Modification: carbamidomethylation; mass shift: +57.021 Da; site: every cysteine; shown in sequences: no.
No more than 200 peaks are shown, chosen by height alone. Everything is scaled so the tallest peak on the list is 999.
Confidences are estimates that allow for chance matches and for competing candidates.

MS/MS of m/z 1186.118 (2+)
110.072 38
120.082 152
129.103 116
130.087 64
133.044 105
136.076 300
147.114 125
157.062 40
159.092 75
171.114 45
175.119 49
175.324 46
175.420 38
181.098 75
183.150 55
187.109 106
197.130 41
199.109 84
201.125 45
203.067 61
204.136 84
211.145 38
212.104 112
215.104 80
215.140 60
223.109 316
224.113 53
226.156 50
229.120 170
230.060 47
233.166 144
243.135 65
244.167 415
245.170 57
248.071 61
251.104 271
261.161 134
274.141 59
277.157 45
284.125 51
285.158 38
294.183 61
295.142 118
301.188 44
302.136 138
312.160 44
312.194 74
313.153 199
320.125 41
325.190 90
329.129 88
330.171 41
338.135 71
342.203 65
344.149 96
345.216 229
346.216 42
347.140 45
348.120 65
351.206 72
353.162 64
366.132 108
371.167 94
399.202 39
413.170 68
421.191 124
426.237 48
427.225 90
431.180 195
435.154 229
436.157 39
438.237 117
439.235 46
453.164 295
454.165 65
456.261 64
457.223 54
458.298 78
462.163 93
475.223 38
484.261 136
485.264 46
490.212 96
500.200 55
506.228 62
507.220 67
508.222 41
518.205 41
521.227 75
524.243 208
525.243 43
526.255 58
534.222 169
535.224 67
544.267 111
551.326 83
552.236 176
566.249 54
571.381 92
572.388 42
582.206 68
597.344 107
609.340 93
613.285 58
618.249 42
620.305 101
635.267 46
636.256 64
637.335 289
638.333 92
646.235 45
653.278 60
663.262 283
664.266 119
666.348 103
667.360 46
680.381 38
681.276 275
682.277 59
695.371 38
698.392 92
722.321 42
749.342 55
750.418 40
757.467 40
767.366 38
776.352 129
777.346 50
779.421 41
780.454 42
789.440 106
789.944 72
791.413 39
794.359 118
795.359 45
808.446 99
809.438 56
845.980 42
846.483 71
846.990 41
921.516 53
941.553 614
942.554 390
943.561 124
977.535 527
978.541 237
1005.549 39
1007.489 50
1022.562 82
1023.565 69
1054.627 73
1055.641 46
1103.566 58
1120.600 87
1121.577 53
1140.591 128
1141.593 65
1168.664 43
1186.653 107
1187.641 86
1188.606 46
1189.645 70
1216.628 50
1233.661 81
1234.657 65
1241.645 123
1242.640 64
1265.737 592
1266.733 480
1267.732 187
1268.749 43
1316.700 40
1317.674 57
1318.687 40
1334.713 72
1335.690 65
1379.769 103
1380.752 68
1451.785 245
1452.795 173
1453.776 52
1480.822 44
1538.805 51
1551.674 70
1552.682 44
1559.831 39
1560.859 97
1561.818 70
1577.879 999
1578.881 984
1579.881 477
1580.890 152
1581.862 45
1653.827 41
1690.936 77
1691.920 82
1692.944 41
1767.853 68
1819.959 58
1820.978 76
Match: SYSDVELPTNPNLPSWIITPK [almost certain]
Modified residues: none
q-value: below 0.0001
From protein: COX assembly mitochondrial protein (CAALFM_C201720CA, Q5ALU3)
Protein's organism: Candida albicans
Marked peaks:
129.103 y1-H2O+
130.087 y1-NH3+
136.076 immonium Y
147.114 y1+
159.092 immonium W
171.114 int(PT-CO)
181.098 int(PT-H2O)
183.150 int(LP-CO)
187.109 int(DV-CO)
197.130 int(IT-H2O)
199.109 int(PT)
201.125 int(VE-CO)
203.067 int(SD)
211.145 int(LP)
212.104 int(NP)
215.104 int(DV)
215.140 int(IT)
223.109 a2+
224.113 a2+ 13C
226.156 y2-H2O+
229.120 int(VE)
243.135 int(EL)
244.167 y2+
245.170 y2+ 13C
251.104 b2+
284.125 int(SDV-H2O)
294.183 int(LPT-H2O)
295.142 int(PTN-H2O)
302.136 int(SDV)
312.194 int(LPT)
313.153 int(PTN)
320.125 b3-H2O+
325.190 int(PNL)
338.135 b3+
342.203 int(VEL)
344.149 int(DVE)
345.216 y3+
346.216 y3+ 13C
348.120 int(YSD-H2O)
366.132 int(YSD)
426.237 int(LPTN)
431.180 int(SDVE)
435.154 b4-H2O+
436.157 b4-H2O+ 13C
439.235 int(NPNL)
453.164 b4+
454.165 b4+ 13C
458.298 y4+
484.261 int(LPSW)
485.264 int(LPSW) 13C
534.222 b5-H2O+
535.224 b5-H2O+ 13C
552.236 b5+
571.381 y5+
572.388 y5+ 13C
597.344 int(PSWII)
637.335 int(PTNPNL)
638.333 int(PTNPNL) 13C
653.278 a6+
663.262 b6-H2O+
664.266 b6-H2O+ 13C
681.276 b6+
682.277 b6+ 13C
698.392 int(PSWIIT)
757.467 y6+
776.352 b7-H2O+
789.440 y14++
789.944 y14++ 13C
794.359 b7+
795.359 b7+ 13C
845.980 y15++
846.483 y15++ 13C
846.990 y15++ 13C2
941.553 y8+
942.554 y8+ 13C
943.561 y8+ 13C2
1054.627 y9+
1168.664 y10+
1265.737 y11+
1266.733 y11+ 13C
1267.732 y11+ 13C2
1379.769 y12+
1480.822 y13+
1560.859 y14-NH3+
1577.879 y14+
1578.881 y14+ 13C
1579.881 y14+ 13C2
1580.890 y14+ 13C3
1690.936 y15+

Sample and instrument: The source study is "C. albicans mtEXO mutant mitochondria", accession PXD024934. Sample from Candida albicans. Conditions of this sample: material: isolated mitochondria; extract: FASP trypsin digest. enzyme=trypsin. Instrument: LTQ Orbitrap Elite; fragmentation: HCD.